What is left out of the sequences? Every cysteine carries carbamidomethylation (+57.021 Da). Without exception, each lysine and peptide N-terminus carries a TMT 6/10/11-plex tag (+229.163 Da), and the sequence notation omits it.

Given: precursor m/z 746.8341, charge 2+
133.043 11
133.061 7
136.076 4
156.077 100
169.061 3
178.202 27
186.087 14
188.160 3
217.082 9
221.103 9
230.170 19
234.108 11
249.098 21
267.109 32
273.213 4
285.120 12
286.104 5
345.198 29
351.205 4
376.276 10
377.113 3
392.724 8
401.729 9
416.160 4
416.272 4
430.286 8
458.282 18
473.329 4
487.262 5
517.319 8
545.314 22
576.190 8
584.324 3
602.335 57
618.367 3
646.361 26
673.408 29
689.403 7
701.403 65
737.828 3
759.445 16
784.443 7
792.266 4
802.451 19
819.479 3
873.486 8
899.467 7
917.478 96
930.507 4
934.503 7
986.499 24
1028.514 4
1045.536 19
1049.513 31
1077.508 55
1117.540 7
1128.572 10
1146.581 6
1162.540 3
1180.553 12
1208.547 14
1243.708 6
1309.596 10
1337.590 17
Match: DLSGVTDCMEH [99%]
Molecular formula: C57[13C]4H98N15[15N]O23S2
Theoretical neutral mass: 1491.6537 Da
Precursor error: -0.0 ppm
Share of listed intensity explained: 70%
Backbone bonds with an ion: 10 of 10
Observed mass: 1491.654 Da
What each peak is: 156.077 y1; 917.478 b7; 701.403 b5; 602.335 b4; 1077.508 b8; 267.109 y2-H2O; 1049.513 a8; 345.198 b1; 673.408 a5; 545.314 b3; 230.170 cleaved tag; 802.451 b6; 458.282 b2; 1337.590 b10; 1208.547 b9; 285.120 y2; 1180.553 a9; 133.043 immonium C(cam); 1309.596 a10; 217.082 int. TD; 430.286 a2; 517.319 a3; 576.190 y4; 899.467 b7-H2O; 784.443 b6-H2O; 416.160 y3; 792.266 y6; 377.113 int. TDC; 584.324 b4-H2O; 737.828 parent-H2O++

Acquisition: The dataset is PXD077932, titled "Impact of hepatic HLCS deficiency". Source organism: Mus musculus. Sample details: run type: fraction series; material: liver; genotype: Hlcs floxed; time: 24 h fasted; tmt mix: eGFP-injected control and iCre-injected Hlcs liver knockout; fraction: 23. Proteolytic enzyme: trypsin. Instrument = Orbitrap Fusion Lumos; fragmentation = HCD.